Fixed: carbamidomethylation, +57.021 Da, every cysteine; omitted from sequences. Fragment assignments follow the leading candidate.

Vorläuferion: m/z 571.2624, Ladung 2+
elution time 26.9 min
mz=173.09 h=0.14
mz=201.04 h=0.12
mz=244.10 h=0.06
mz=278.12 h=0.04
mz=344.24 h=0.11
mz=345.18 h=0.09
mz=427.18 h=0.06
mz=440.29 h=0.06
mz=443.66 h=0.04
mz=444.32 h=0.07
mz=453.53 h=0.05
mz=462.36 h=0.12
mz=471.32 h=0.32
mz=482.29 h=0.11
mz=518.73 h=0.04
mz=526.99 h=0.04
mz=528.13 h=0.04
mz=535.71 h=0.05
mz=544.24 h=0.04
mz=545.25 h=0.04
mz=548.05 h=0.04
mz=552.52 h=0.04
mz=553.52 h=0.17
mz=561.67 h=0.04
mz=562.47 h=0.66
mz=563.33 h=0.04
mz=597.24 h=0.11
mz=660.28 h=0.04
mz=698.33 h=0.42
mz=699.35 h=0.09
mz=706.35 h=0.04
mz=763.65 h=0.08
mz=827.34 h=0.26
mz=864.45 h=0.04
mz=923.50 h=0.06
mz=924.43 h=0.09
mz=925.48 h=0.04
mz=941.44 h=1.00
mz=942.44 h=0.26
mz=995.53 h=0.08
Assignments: 278.12 -> y2 +MK; 482.29 -> y4 +GF; 597.24 -> y5 +D; 698.33 -> y6 +T; 827.34 -> y7 +E; 941.44 -> y8 +N; 471.32 -> y8++; 201.04 -> b2 +SL; 444.32 -> b4 +NE; 545.25 -> b5 +T; 660.28 -> b6 +D; 864.45 -> b8 +GF; 995.53 -> b9 +M; 923.50 -> y8-H2O; 924.43 -> y8-NH3; 462.36 -> y8-H2O++; 518.73 -> y9-H2O++; 427.18 -> b4-NH3; 173.09 -> a2; 562.47 -> p-H2O++; 925.48 -> y8-NH3 isotope; 942.44 -> y8 isotope
Best hit: SLNETDGFMK
Posterior probability: 99%
Close rivals: n/a
Modifications: none
Formula: C48H76N12O18S
Backbone bonds with an ion: 7 of 9
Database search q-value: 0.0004
From protein: Dihydrolipoyl dehydrogenase (pdhD, P21880)
Specificity: one end was not made by the enzyme
Residues the ladder does not order: S1-L2, G7-F8

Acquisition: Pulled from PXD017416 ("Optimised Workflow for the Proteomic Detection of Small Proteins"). Sampled organism(s): Bacillus subtilis subsp. subtilis str. 168. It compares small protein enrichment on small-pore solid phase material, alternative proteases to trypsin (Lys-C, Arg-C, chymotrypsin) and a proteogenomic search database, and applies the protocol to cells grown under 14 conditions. The sample: strain: 168 trp+; material: cells (intracellular proteins); extract: Lys-C digest; method: LTQ Orbitrap Elite, CID. Proteolytic enzyme: trypsin. The peptide ions were fragmented by CID. Fragments were measured at unit resolution, so match them within 0.5 m/z.